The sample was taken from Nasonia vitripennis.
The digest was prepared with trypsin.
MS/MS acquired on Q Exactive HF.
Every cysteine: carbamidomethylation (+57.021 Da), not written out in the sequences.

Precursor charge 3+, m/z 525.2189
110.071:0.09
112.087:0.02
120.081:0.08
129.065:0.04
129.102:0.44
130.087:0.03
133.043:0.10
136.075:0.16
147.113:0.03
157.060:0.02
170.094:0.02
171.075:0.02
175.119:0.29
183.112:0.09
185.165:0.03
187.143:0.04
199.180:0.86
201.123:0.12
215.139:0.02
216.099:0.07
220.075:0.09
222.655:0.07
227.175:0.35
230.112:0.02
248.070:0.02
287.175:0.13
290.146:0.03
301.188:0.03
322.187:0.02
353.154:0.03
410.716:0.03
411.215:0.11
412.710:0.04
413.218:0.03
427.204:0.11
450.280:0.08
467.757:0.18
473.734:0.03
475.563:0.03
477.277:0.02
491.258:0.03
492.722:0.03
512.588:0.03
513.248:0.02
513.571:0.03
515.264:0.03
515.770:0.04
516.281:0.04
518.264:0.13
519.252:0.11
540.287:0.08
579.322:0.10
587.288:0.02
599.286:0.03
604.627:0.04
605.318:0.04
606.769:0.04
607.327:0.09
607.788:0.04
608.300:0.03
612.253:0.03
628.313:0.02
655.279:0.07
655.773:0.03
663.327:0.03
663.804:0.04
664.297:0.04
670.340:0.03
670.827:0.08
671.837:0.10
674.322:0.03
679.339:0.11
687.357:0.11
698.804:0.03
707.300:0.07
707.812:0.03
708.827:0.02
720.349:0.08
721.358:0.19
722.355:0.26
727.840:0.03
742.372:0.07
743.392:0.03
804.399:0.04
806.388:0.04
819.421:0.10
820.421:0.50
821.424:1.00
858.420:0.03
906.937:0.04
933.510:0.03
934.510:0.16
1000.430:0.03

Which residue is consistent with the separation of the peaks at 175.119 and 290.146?
Subtraction gives 115.027, which matches the residue mass of aspartate (D) (115.027).

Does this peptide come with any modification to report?
None to report.

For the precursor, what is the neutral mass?
The calculation (m/z − 1.00728) × 3 returns 1572.635 Da.

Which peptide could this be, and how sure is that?
CSNNNCHFIHDR
Certainty: confident
Other possibilities: -

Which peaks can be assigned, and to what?
110.071: Imm-H
112.087: Imm-R-NH3
120.081: Imm-F
133.043: a1
175.119: y1
220.075: a2
248.070: b2
290.146: y2
412.710: y6++
427.204: y3
492.722: y7++
540.287: y4
606.769: y9++
655.279: y10-NH3++
687.357: y5
707.300: y11++

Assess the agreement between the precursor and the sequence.
Against the calculated m/z of 525.2176, the error is +2.4 ppm.

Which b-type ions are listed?
b2.

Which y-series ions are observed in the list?
y1, y2, y3, y4, y5, y6, y7, y9 and y11.

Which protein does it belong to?
tRNA-dihydrouridine(47) synthase [NAD(P)(+)] (A0A7M7Q619), residues 115 to 126.